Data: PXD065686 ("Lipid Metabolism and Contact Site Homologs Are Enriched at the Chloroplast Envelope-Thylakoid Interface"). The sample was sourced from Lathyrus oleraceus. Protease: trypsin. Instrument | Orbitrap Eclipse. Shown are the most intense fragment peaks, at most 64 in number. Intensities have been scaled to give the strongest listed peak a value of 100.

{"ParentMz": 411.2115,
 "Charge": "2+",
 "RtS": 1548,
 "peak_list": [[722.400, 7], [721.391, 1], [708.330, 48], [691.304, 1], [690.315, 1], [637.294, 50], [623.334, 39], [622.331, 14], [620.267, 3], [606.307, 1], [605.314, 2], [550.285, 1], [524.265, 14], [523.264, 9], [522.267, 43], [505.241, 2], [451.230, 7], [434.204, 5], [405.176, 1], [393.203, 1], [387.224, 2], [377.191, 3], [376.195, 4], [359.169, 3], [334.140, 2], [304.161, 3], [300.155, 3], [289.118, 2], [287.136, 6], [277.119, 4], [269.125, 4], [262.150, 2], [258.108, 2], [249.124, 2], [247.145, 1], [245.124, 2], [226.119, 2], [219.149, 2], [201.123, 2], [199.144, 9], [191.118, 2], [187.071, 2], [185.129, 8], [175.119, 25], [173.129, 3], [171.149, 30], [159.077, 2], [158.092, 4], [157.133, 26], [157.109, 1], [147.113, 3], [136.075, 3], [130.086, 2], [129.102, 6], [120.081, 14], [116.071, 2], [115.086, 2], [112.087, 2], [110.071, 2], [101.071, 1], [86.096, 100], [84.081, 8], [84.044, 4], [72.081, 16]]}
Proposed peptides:
  IADAFER: 0.99
Molecular formula: C36H56N10O12
Calculated monoisotopic mass: 820.4079 Da
Explained intensity: 64%
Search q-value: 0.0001
Measured neutral mass: 820.408 Da
Marked peaks:
ion	m/z
imm L/I	86.096
y5	637.294
y6	708.330
y4	522.267
a2	157.133
y1	175.119
imm F	120.081
b2	185.129
y3	451.230
y2-NH3	287.136
y3-NH3	434.204
y1-NH3	158.092
imm E-H2O	84.044
internal FE	277.119
y5-NH3	620.267
y2	304.161
b3	300.155
internal DAF	334.140
internal AD-CO	159.077
internal ADA	258.108
y4-NH3	505.241
internal AD	187.071
imm R-NH3	112.087
internal FE-CO	249.124
internal ADAF	405.176
y1-H2O	157.109
y6-NH3	691.304
y6-H2O	690.315